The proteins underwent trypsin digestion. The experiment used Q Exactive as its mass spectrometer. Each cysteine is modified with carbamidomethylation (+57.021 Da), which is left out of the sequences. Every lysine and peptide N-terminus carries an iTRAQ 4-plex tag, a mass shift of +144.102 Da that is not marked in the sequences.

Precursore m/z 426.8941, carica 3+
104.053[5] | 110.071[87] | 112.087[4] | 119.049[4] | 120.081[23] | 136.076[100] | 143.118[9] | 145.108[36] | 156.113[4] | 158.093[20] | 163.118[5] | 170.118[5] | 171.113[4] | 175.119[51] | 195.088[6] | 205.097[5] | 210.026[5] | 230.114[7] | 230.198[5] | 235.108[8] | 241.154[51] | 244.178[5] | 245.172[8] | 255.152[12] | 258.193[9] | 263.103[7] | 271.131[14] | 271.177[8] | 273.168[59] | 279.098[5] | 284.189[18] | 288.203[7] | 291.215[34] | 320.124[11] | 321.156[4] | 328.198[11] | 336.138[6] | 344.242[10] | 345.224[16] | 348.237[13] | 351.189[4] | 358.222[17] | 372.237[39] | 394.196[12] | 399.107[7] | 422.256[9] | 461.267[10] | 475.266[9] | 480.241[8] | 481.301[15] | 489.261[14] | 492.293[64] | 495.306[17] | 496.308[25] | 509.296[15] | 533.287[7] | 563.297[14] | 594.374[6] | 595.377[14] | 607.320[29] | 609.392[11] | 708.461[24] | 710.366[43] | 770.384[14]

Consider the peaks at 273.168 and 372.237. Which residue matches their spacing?
gap=99.069; residue=valine (V); residue mass=99.068

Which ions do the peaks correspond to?
110.07: H immonium, 112.09: R-NH3 immonium, 120.08: F immonium, 136.08: Y immonium, 143.12: internal GL-CO, 145.11: intact tag, 158.09: y1-NH3, 171.11: internal GL, 175.12: y1, 205.10: internal FG, 235.11: internal DF-CO, 245.17: a1, 255.15: b3++, 263.10: internal DF, 271.18: y2-NH3, 273.17: b1, 279.10: internal YD, 288.20: y2, 320.12: internal DFG, 328.20: y3-NH3, 344.24: a2, 345.22: y3, 372.24: b2, 394.20: b5++, 475.27: y4-NH3, 481.30: a3, 492.29: y4, 509.30: b3, 607.32: y5, 770.38: y6

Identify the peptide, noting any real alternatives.
QVHYDFGLR
Match probability: 0.99

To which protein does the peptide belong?
Dynein axonemal heavy chain 8 (Dnah8, Q91XQ0), residues 2255 to 2263; the same sequence is also encoded elsewhere (other genes: 1).

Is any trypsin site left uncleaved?
No missed cleavages.

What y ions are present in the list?
y1, y2, y3, y4, y5 and y6.

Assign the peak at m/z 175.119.
The signal at m/z 175.119 corresponds to y1, namely the last residue (R), charge 1+.